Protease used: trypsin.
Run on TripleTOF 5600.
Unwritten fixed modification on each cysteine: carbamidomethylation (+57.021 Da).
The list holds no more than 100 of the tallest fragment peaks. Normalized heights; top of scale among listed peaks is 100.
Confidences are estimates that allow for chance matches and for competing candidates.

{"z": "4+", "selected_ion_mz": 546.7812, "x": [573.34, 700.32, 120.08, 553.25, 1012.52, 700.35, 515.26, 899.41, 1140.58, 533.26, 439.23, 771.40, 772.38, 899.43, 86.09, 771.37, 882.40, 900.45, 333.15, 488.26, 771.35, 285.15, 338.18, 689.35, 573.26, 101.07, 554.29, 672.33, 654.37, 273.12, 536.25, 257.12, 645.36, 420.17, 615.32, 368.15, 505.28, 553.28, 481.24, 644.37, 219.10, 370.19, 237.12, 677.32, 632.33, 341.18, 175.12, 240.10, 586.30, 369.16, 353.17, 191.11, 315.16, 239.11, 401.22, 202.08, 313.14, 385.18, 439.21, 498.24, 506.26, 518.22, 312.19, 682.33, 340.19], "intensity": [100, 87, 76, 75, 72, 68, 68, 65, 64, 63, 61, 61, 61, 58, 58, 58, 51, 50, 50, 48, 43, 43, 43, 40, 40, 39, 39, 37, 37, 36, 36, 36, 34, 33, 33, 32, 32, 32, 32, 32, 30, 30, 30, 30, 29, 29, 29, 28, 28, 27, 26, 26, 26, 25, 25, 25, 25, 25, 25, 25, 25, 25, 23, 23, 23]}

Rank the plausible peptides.
FANSLVGVQQQLQAFNTYR
Certainty: almost certain, 99%
Runners-up: -

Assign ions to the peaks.
1012.52 (y8) | 700.35 (y5) | 515.26 (b5-18) | 1140.58 (y9) | 533.26 (b5) | 439.23 (y3) | 771.40 (b8-17) | 899.43 (y7) | 771.37 (y6) | 882.40 (y7-17) | 333.15 (b3) | 338.18 (y2) | 689.35 (b7) | 672.33 (b7-17) | 273.12 (internal-ANS) | 536.25 (y4-17) | 615.32 (b6-17) | 505.28 (a5) | 553.28 (y4) | 632.33 (b6) | 175.12 (y1) | 191.11 (a2) | 385.18 (internal-QQQ) | 498.24 (y8-17^2) | 682.33 (y5-18)

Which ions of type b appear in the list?
b3, b5, b6 and b7.

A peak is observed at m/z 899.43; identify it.
The peak at m/z 899.43 comes from y7, that is, the last 7 residues (QAFNTYR), charge 1+.

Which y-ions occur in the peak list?
y1, y2, y3, y4, y5, y6, y7, y8 and y9.